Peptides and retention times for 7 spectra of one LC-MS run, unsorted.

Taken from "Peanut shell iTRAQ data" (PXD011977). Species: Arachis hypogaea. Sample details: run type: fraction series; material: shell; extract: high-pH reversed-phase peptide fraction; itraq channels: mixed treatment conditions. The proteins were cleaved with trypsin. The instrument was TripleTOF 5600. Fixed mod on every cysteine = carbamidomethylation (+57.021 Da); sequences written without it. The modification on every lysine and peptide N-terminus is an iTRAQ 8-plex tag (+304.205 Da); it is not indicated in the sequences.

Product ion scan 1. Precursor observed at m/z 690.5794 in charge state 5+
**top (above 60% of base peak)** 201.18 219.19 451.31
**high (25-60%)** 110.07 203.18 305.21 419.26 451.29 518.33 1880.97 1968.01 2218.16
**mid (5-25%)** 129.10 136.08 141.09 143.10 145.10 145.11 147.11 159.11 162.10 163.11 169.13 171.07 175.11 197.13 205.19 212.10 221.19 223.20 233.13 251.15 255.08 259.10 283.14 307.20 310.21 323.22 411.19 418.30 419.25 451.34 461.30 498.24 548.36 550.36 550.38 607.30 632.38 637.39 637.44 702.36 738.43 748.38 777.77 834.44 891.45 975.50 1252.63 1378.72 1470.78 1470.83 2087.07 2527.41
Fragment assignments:
451.31  y1
550.38  y2
637.44  y3
419.26  b1
518.33  b2
632.38  b3
834.44  b5
891.45  b6
1470.83  b8
1880.97  b12
1968.01  b13
702.36  b14(3+)
2218.16  b15
777.77  b16(3+)
2527.41  b18
310.21  y3-H2O(2+)
975.50  b13-H2O(2+)
2087.07  b14-H2O
283.14  internal PNA
411.19  internal PNAQ
498.24  internal PNAQS
637.39  internal GFK
110.07  imm. H
305.21  whole tag
Candidates, best first:
1. NVNSDGFKPNAQSHLLPVLATSVK | 0.99
RT (min): 26.6

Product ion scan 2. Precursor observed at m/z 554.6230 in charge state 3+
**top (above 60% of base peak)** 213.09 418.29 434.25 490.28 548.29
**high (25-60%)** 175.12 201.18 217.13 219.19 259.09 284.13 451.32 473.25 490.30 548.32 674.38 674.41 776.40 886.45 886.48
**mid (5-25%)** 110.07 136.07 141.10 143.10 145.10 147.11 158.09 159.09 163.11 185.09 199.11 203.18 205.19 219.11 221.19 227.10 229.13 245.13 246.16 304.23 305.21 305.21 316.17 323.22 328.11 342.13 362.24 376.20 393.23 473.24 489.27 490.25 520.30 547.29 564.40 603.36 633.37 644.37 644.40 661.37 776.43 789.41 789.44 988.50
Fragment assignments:
175.12  y1
246.16  y2
393.23  y3
490.28  y4
603.36  y5
674.41  y6
789.44  y7
886.48  y8
434.25  b1
548.29  b2
661.37  b3
776.40  b4
988.50  b6
158.09  y1-NH3
229.13  y2-NH3
376.20  y3-NH3
473.25  y4-NH3
644.37  b3-NH3
520.30  a2
633.37  a3
284.13  internal PDA
316.17  internal PFA
328.11  internal DPD
305.21  whole tag
Candidates, best first:
1. ENIDPDALPFAR | 0.99
RT (min): 27.9

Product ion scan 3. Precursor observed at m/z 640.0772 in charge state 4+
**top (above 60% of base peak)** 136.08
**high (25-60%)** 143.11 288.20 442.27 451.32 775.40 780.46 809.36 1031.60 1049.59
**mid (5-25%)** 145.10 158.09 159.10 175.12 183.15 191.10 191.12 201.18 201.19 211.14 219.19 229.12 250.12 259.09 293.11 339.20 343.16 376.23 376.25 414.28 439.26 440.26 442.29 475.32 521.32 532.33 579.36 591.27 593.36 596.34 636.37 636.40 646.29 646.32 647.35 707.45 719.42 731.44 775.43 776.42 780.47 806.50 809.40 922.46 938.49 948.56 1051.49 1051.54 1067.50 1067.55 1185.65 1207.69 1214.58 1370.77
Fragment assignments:
175.12  y1
288.20  y2
646.32  y5
809.40  y6
922.46  y7
1051.49  y8
1214.58  y9
442.27  b1
596.34  b3
780.47  b5
440.26  b6(2+)
158.09  y1-NH3
521.32  b2-H2O
948.56  b7-H2O
1049.59  b8-H2O
414.28  a1
339.20  internal PGIA
136.08  imm. Y
Candidates, best first:
1. HPGIAVSTYIYELYNEDLR | 0.99
RT (min): 50.1

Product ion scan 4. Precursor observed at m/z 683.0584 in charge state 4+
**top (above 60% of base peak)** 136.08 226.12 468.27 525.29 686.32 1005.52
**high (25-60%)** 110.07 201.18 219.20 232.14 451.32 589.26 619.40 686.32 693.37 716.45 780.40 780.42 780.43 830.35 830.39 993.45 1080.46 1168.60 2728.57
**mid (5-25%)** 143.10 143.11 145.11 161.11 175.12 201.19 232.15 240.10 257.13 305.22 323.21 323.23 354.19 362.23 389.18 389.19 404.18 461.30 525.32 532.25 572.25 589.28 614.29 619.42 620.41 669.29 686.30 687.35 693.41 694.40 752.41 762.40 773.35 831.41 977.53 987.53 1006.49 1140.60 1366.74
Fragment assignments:
175.12  y1
232.14  y2
404.18  y4
532.25  y5
589.26  y6
686.32  y7
773.35  y8
830.39  y9
993.45  y10
1080.46  y11
468.27  b1
525.29  b2
693.37  b4
780.42  b5
1005.52  b7
1168.60  b8
572.25  y6-NH3
669.29  y7-NH3
762.40  b5-H2O
987.53  b7-H2O
977.53  a7
1140.60  a8
226.12  internal PQ
257.13  internal QQ
389.18  internal PQY
614.29  internal PQYPQ
136.08  imm. Y
Candidates, best first:
1. YGPASPQYPQQQSYGSPGQGDGR | 0.99
RT (min): 11.6

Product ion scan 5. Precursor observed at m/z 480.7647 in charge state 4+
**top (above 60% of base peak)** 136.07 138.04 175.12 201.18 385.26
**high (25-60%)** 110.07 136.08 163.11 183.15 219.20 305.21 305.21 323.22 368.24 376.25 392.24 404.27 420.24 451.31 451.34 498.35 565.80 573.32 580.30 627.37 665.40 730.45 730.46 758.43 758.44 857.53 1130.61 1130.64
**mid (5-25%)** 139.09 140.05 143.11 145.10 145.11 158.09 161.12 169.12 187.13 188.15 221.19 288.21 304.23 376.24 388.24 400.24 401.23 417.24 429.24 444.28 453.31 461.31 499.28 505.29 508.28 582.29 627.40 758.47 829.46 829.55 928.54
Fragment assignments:
175.12  y1
288.21  y2
385.26  y3
498.35  y4
627.37  y5
461.31  b1
758.44  b4
857.53  b5
928.54  b6
508.28  b7(2+)
1130.61  b8
565.80  b8(2+)
158.09  y1-NH3
368.24  y3-NH3
573.32  b2-NH3
420.24  b5-H2O(2+)
499.28  b7-H2O(2+)
730.45  a4
136.07  imm. Y
305.21  whole tag
Candidates, best first:
1. REPAVASDYELPLR | 0.99
RT (min): 19.1

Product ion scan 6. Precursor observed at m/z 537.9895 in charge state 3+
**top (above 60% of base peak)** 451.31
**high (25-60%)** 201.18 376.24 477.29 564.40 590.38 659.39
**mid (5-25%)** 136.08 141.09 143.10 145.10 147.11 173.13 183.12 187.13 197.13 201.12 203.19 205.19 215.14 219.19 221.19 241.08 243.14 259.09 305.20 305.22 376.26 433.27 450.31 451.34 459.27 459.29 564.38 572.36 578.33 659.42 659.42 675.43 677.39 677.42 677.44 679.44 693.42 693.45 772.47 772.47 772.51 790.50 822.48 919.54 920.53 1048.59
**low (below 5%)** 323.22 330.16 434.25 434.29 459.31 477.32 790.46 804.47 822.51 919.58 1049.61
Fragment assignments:
451.31  y1
564.40  y2
693.45  y3
822.48  y4
376.24  b1
477.29  b2
590.38  b3
677.42  b4
790.50  b5
919.54  b6
1048.59  b7
434.29  y1-NH3
675.43  y3-H2O
804.47  y4-H2O
459.29  b2-H2O
572.36  b3-H2O
659.39  b4-H2O
772.47  b5-H2O
173.13  internal IS-CO
197.13  internal TI-H2O
201.12  internal IS
215.14  internal TI
241.08  internal EE-H2O
243.14  internal LE
259.09  internal EE
Candidates, best first:
1. ATISLEEIK | 0.99
RT (min): 23.1

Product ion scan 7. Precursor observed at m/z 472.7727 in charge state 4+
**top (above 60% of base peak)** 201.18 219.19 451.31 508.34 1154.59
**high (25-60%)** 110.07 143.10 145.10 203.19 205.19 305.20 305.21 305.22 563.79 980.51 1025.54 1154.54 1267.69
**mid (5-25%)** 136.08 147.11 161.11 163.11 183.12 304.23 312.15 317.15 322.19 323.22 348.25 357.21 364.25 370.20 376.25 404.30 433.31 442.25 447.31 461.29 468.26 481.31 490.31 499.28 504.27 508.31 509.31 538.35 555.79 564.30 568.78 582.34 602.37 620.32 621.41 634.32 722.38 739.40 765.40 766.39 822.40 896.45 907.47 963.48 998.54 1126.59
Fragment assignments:
451.31  y1
508.34  y2
621.41  y3
468.26  b1
739.40  b3
370.20  b3(2+)
1025.54  b6
1154.59  b7
1267.69  b8
634.32  b8(2+)
722.38  b3-NH3
907.47  b5-NH3
504.27  b6-H2O(2+)
568.78  b7-H2O(2+)
136.08  imm. Y
305.21  whole tag
Candidates, best first:
1. YRDQGTELLGK | 0.99
RT (min): 12.8